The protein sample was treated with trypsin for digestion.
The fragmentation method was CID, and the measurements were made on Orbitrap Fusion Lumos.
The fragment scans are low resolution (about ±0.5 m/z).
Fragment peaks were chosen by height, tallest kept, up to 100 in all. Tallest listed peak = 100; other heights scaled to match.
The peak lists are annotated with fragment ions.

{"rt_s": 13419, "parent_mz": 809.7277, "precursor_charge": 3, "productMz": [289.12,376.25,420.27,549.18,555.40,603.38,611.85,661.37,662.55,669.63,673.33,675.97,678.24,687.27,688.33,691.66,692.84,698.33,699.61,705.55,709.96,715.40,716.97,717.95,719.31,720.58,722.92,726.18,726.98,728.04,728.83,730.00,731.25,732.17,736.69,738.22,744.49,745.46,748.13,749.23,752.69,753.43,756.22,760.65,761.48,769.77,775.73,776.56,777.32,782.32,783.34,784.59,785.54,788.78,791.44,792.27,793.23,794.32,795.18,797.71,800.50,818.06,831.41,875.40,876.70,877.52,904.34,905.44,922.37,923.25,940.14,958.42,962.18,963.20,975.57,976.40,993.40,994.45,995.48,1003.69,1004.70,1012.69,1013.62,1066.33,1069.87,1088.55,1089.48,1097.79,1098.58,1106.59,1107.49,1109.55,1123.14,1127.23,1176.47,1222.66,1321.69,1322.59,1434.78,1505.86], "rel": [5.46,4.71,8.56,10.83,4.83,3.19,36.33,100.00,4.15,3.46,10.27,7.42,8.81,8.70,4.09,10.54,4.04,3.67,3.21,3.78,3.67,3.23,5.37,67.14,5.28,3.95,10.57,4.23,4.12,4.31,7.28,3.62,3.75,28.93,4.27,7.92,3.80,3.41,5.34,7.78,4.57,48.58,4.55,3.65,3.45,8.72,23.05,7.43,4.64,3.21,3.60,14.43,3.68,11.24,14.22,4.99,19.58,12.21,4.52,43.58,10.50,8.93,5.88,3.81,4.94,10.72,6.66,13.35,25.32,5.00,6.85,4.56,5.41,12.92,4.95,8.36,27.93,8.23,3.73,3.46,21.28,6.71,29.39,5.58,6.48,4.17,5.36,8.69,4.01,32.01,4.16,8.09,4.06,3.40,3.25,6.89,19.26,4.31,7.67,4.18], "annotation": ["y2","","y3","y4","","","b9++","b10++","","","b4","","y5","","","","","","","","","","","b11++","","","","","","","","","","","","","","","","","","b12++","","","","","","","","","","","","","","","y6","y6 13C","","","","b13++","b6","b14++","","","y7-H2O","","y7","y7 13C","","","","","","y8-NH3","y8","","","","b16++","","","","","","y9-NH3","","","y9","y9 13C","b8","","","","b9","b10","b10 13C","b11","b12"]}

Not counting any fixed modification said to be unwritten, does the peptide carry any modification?
Yes: a TMT 6/10/11-plex tag on the N-terminus and carbamidomethylation on C1.

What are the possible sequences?
[TMT6plex]-C[Carbamidomethyl]VALSAYDLVLAEDEEMNR
ID confidence: 99%
Next best: none in contention

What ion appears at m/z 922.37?
Ion: y7. m/z: 922.37. Corresponds to the last 7 residues (EDEEMNR), charge 1+.